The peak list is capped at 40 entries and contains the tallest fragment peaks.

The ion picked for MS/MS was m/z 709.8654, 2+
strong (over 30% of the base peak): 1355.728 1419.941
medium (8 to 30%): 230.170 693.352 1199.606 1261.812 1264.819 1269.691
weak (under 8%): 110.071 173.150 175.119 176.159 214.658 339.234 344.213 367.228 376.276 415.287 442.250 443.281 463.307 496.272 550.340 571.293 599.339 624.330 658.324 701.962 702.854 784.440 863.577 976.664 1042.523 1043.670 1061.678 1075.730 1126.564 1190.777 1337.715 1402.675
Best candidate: (tmt)-M(ox)EESFSSK(tmt)
How sure: 90%
Molecular formula: C55[13C]8H101N11[15N]2O21S
Theoretical neutral mass: 1417.7165 Da
Explained intensity: 13%
Backbone bonds with an ion: 5 of 7
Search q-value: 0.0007
Taxon: Homo sapiens
Neutral mass: 1417.716 Da
Residues the ladder does not order: S4-F5
Peaks accounted for: y1 (376.276), y2 (463.307), y3 (550.340), y5 (784.440), y7 (1042.523), b2-CH4SO (442.250), b3-CH4SO (571.293), b4-CH4SO (658.324), whole tag (230.170)

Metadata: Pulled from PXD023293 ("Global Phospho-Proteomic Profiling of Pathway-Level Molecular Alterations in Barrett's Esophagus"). The biological source of the sample is Homo sapiens. Peptides were produced with trypsin as the protease. Instrument = Q Exactive HF-X. The software merged each recognised isotope cluster into one peak at charge 1.